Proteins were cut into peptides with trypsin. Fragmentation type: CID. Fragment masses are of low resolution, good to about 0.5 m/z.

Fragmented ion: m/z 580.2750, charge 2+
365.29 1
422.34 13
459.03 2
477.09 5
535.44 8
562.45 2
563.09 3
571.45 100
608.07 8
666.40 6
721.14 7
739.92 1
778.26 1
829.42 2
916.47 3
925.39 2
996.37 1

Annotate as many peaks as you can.
365.29 → y3+
422.34 → y4+
477.09 → b4-NH3+
535.44 → y5+
571.45 → precursor-H2O++
666.40 → y6+
916.47 → y8+
925.39 → b8-NH3+

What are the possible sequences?
QDSYMLGFAK, confident